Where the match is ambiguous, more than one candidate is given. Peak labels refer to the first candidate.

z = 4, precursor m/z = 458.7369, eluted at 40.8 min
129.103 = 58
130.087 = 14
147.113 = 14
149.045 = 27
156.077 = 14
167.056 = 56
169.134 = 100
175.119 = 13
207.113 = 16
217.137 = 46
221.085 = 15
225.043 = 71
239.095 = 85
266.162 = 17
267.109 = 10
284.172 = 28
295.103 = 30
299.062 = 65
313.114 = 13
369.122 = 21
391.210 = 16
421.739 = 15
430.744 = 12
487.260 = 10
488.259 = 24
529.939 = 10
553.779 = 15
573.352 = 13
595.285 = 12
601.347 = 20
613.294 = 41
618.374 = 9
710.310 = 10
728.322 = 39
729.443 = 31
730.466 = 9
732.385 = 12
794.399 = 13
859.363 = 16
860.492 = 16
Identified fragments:
m/z 147.113: y1 +K
m/z 284.172: y2 +H
m/z 207.113: y3^2+ +E
m/z 613.294: y5 +AQ[Deamidated]
m/z 728.322: y6 +D
m/z 859.363: y7 +M
m/z 794.399: y13^2+
m/z 529.939: y13^3+
m/z 732.385: b6
m/z 129.103: y1-H2O
m/z 130.087: y1-NH3
m/z 266.162: y2-H2O
m/z 595.285: y5-H2O
m/z 710.310: y6-H2O
m/z 217.137: a2
m/z 391.210: internal SFR
m/z 488.259: internal SFRP
Candidate peptides: {"LMSFRPIKMDAQ[Deamidated]EHK": "good"}
Formula: C80H130N22O23S2 | Precursor mass error: +3.5 ppm | Bonds covered: 8 of 14 | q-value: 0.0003 | Taxon: Homo sapiens | Order not fixed by the main ion series: L1-M2, S3-P6, I7-K8, A11-Q12

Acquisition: Source organism: Homo sapiens. Conditions of this sample: material: lens fiber cells; extract: urea-insoluble fraction; lens region: cortex. The protein sample was treated with trypsin for digestion. Note that the data were acquired on Q Exactive with HCD fragmentation.